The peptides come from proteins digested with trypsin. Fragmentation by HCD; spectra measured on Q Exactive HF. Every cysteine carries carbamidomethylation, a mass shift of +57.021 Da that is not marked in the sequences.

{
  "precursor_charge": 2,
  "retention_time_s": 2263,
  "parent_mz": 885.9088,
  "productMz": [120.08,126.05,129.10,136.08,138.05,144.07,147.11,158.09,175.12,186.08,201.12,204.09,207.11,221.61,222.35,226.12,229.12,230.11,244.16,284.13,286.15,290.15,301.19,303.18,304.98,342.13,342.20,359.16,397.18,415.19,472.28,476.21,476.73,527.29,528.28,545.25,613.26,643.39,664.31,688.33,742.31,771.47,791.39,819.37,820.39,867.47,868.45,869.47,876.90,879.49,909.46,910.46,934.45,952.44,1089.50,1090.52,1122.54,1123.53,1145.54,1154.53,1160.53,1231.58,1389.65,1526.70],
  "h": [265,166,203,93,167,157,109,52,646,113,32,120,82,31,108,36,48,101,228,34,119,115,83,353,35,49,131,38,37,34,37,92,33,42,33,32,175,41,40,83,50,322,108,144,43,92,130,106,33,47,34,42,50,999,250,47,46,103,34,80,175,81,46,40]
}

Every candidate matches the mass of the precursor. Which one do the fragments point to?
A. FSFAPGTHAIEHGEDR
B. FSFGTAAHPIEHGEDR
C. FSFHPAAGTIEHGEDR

B; FSFGTAAHPIEHGEDR.

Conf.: 99%
Explained peaks:
ion	m/z
y1+	175.12
y2+	290.15
y4+	476.21
y5+	613.26
y6+	742.31
y8+	952.44
y8++	476.73
y9+	1089.50
y9++	545.25
y10+	1160.53
y11+	1231.58
y13+	1389.65
b8+	819.37
y1-NH3+	158.09
b7-H2O+	664.31
a2+	207.11
a8+	791.39
p-H2O++	876.90
int(GTA)	230.11
imm F	120.08